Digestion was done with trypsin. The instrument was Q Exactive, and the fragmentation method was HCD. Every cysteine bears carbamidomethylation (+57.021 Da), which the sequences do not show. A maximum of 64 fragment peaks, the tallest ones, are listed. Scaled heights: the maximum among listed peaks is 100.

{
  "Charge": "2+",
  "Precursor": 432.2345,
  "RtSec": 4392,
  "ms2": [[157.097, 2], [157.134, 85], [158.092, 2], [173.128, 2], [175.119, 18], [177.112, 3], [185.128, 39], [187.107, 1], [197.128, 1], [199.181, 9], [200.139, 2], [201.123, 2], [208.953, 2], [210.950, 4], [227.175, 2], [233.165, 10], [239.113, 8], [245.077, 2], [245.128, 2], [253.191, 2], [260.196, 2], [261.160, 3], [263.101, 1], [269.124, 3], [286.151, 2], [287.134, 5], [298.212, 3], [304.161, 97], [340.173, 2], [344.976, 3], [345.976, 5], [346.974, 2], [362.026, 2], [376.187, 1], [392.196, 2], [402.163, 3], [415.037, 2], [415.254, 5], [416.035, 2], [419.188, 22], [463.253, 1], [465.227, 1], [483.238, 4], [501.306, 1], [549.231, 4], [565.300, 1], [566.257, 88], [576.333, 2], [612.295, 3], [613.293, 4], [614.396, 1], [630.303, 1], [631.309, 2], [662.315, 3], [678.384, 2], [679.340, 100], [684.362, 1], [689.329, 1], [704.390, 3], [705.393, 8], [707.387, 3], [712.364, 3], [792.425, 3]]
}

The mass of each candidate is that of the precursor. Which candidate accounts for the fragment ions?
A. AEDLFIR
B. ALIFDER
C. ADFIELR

Answer: B

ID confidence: 0.99
Labelled peaks: 679.340 y(5) | 304.161 y(2) | 566.257 y(4) | 157.134 a(2) | 185.128 b(2) | 419.188 y(3) | 175.119 y(1) | 233.165 internal-IF-CO | 199.181 internal-LI-CO | 287.134 y(2)-NH3 | 549.231 y(4)-NH3 | 402.163 y(3)-NH3 | 298.212 b(3) | 792.425 y(6) | 261.160 internal-IF | 662.315 y(5)-NH3 | 340.173 y(5)²⁺ | 158.092 y(1)-NH3 | 227.175 internal-LI | 286.151 y(2)-H2O | 245.077 internal-DE | 263.101 internal-FD | 376.187 internal-IFD